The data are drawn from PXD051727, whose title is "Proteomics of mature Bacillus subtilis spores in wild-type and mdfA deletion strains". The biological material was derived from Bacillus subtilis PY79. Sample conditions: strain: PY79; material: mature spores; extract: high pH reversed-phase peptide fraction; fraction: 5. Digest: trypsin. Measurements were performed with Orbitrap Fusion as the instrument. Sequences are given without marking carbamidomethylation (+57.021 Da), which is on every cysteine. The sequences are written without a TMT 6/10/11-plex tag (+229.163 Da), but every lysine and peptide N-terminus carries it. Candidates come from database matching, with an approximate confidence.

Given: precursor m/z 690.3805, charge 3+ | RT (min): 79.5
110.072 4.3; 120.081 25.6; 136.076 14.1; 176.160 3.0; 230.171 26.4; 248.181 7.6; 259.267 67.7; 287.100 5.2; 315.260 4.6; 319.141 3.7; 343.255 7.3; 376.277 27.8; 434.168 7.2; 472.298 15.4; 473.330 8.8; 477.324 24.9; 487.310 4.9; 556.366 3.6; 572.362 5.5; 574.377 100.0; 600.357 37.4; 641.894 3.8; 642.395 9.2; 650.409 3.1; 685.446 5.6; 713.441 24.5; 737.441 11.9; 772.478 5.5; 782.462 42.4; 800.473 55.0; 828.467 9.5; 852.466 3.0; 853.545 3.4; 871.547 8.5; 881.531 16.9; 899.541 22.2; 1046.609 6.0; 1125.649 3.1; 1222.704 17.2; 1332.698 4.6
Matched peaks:
ion	m/z
y1 +K	376.277
y2 +T	477.324
y3 +P	574.377
y4 +Y	737.441
y5 +D	852.466
b1 +L	343.255
b2 +E	472.298
b3 +Q	600.357
b4 +L	713.441
b5 +S	800.473
b6 +V	899.541
b7 +F	1046.609
b10 +GND	1332.698
y3-H2O	556.366
b5-H2O	782.462
b6-H2O	881.531
a1	315.260
a3	572.362
a4	685.446
a5	772.478
a6	871.547
int. GND	287.100
int. FGN	319.141
int. FGND	434.168
immonium F	120.081
immonium Y	136.076
tag ion	230.171
Candidates:
  LEQLSVFGNDYPTK, 99%
Calculated mass: 2068.1247 Da | Precursor mass error: -2.4 ppm | Matched intensity: 78% | Backbone bonds with an ion: 12 of 13 | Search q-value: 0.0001 | Protein match: UDP-glucose 4-epimerase (galE, P55180) | Location: 211-224 | Organism: Bacillus subtilis | Precursor neutral mass: 2068.120 Da